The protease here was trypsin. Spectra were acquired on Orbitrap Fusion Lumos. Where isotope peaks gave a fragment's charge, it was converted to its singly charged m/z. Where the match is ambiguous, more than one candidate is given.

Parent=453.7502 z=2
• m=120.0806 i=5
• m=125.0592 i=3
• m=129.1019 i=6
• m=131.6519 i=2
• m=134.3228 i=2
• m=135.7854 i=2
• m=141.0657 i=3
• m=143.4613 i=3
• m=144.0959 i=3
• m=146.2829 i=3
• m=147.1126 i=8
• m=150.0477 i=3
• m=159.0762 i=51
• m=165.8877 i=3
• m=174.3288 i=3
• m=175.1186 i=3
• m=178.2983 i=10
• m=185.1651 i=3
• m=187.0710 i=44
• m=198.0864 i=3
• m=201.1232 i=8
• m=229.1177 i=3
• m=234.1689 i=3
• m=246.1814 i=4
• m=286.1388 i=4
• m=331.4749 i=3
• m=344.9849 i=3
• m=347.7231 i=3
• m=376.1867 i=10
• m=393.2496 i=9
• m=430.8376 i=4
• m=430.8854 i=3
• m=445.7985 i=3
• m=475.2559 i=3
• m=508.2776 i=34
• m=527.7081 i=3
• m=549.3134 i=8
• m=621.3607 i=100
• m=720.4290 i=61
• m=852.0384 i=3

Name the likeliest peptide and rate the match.
DAVLDFVK (prob. 99%)

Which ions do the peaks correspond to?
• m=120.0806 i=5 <imm(F)>
• m=125.0592 i=3 <unknown>
• m=129.1019 i=6 <y1-H2O>
• m=131.6519 i=2 <unknown>
• m=134.3228 i=2 <unknown>
• m=135.7854 i=2 <unknown>
• m=141.0657 i=3 <unknown>
• m=143.4613 i=3 <unknown>
• m=144.0959 i=3 <unknown>
• m=146.2829 i=3 <unknown>
• m=147.1126 i=8 <y1>
• m=150.0477 i=3 <unknown>
• m=159.0762 i=51 <a2>
• m=165.8877 i=3 <unknown>
• m=174.3288 i=3 <unknown>
• m=175.1186 i=3 <unknown>
• m=178.2983 i=10 <unknown>
• m=185.1651 i=3 <unknown>
• m=187.0710 i=44 <b2>
• m=198.0864 i=3 <unknown>
• m=201.1232 i=8 <internal LD-CO>
• m=229.1177 i=3 <internal LD>
• m=234.1689 i=3 <unknown>
• m=246.1814 i=4 <y2>
• m=286.1388 i=4 <b3>
• m=331.4749 i=3 <unknown>
• m=344.9849 i=3 <unknown>
• m=347.7231 i=3 <unknown>
• m=376.1867 i=10 <internal LDF>
• m=393.2496 i=9 <y3>
• m=430.8376 i=4 <unknown>
• m=430.8854 i=3 <unknown>
• m=445.7985 i=3 <unknown>
• m=475.2559 i=3 <internal VLDF>
• m=508.2776 i=34 <y4>
• m=527.7081 i=3 <unknown>
• m=549.3134 i=8 <unknown>
• m=621.3607 i=100 <y5>
• m=720.4290 i=61 <y6>
• m=852.0384 i=3 <unknown>

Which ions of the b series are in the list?
b2 and b3.

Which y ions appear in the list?
y1, y2, y3, y4, y5 and y6.